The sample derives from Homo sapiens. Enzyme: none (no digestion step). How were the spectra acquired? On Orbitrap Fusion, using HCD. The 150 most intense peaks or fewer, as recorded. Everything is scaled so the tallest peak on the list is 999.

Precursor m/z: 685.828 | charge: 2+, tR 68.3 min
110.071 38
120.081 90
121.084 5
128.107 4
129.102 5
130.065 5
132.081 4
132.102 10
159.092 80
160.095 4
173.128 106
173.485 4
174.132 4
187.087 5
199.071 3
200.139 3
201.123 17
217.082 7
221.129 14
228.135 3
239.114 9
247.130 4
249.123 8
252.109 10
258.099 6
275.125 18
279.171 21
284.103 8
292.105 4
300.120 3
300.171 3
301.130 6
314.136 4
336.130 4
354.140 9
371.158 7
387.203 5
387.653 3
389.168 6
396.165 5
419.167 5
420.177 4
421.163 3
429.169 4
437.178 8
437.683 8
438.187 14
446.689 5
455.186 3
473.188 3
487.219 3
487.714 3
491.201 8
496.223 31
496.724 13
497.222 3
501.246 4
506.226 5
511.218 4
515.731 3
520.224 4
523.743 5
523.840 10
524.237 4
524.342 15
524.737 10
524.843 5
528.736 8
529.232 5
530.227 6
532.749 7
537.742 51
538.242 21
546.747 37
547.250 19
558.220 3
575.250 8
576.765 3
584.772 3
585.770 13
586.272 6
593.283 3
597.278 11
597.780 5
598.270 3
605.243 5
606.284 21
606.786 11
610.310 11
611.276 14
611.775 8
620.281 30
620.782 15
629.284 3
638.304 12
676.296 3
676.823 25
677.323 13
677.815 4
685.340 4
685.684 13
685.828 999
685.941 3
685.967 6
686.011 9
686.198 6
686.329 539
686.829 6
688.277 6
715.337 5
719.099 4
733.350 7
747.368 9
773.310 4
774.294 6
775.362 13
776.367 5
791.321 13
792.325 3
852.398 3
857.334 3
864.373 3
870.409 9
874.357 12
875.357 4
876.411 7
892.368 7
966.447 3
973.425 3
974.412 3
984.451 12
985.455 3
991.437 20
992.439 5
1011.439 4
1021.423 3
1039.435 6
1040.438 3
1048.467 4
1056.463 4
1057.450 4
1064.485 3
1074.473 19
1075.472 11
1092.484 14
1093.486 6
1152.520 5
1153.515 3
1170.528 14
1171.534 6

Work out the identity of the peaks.
y1	132.102
y2	279.171
y6	733.350
y7	870.409
y8	984.451
y9	1170.528
y9^2	585.770
b2	201.123
b3	387.203
b4	501.246
b5	638.304
b6	775.362
b7	876.411
b8	991.437
b8^2	496.223
b9	1092.484
b9^2	546.747
b10^2	620.281
y6-H2O	715.337
y7-H2O	852.398
y8-H2O	966.447
y9-H2O	1152.520
y9-H2O^2	576.765
b8-H2O	973.425
b8-NH3	974.412
b8-H2O^2	487.219
b8-NH3^2	487.714
b9-H2O	1074.473
b9-H2O^2	537.742
b10-H2O^2	611.276
a2	173.128
a5	610.310
a6	747.368
a9	1064.485
prec-H2O^2	676.823
prec^2	685.828
internal TD-H2O	199.071
internal TD	217.082
internal TF-CO	221.129
internal HT	239.114
internal HH-CO	247.130
internal TF	249.123
internal NH	252.109
internal HH	275.125
internal LW	300.171
internal WN	301.130
internal HTD-H2O	336.130
internal HTD	354.140
internal NHH	389.168
internal WNH	438.187
internal HTDT	455.186
internal HHTD	491.201
internal WNHH	575.250
Imm-H	110.071
Imm-F	120.081
Imm-W	159.092
Imm-F 13C	121.084
Imm-W 13C	160.095
a2 13C	174.132
b8^2 13C	496.724
b8^2 13C2	497.222
b9-H2O^2 13C	538.242
b9^2 13C	547.250
y9^2 13C	586.272
b10-H2O^2 13C	611.775
b10^2 13C	620.782
prec-H2O^2 13C	677.323
b6 13C	776.367
y8 13C	985.455
b8 13C	992.439
b9-H2O 13C	1075.472
b9 13C	1093.486
y9-H2O 13C	1153.515
y9 13C	1171.534

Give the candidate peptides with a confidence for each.
SLWNHHTDTFL
Reliability: 99%
Also possible: n/a

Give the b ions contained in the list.
b2, b3, b4, b5, b6, b7, b8, b9 and b10.

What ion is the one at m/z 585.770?
Assignment for m/z 585.770: y9^2, i.e. the last 9 residues (WNHHTDTFL), charge 2+.

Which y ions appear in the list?
y1, y2, y6, y7, y8 and y9.